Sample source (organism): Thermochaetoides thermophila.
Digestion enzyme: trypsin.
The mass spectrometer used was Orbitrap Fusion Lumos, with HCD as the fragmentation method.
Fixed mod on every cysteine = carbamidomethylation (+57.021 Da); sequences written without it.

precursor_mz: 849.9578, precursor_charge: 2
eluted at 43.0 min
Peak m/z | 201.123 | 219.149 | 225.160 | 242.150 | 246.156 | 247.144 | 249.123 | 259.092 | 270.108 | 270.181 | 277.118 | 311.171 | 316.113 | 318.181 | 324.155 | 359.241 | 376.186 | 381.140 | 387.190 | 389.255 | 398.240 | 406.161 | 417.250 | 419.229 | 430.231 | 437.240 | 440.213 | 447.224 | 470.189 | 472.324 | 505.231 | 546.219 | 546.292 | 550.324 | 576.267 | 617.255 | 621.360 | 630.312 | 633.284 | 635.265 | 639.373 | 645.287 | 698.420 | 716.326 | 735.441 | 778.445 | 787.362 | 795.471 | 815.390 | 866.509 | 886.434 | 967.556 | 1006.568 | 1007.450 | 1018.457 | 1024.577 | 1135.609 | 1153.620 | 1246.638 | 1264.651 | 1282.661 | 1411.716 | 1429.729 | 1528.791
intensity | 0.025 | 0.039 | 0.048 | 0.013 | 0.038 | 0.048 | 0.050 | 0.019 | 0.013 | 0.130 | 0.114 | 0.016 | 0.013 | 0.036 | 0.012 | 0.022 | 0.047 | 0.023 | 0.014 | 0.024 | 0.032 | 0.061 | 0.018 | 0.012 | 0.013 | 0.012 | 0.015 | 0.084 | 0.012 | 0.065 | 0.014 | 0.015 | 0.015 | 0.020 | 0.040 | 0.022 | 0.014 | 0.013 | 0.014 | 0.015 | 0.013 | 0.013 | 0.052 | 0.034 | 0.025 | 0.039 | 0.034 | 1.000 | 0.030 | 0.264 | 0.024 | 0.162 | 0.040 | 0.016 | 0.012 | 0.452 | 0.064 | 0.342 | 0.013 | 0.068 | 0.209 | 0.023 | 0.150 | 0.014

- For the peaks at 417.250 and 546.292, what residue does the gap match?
  The gap comes to 129.042. The residue that fits is glutamate (E), residue mass 129.043.

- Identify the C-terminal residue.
  Residue: arginine (R).

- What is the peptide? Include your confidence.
  * VAVFEEGTAPPELLAR [secure]

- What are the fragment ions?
  795.471 is y7 | 1024.577 is y10 | 1153.620 is y11 | 866.509 is y8 | 1282.661 is y12 | 967.556 is y9 | 1429.729 is y13 | 270.181 is b3 | 277.118 is int FE | 447.224 is int AVFE | 1264.651 is y12-H2O | 472.324 is y4 | 1135.609 is y11-H2O | 406.161 is int FEE | 698.420 is y6 | 249.123 is int FE-CO | 247.144 is int VF | 376.186 is int VFE | 1006.568 is y10-H2O | 778.445 is y7-NH3 | 219.149 is int VF-CO | 246.156 is y2 | 318.181 is int AVF | 815.390 is b8-H2O | 389.255 is a4 | 886.434 is b9-H2O | 1411.716 is y13-H2O | 359.241 is y3 | 550.324 is int PPELL | 259.092 is int EE | 417.250 is b4 | 546.292 is b5 | 621.360 is int PPELLA | 505.231 is int VFEE | 1528.791 is y14 | 316.113 is int EEG | 437.240 is int PPEL | 324.155 is int PPE

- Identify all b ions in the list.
  b3, b4 and b5.

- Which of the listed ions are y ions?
  y2, y3, y4, y6, y7, y8, y9, y10, y11, y12, y13 and y14.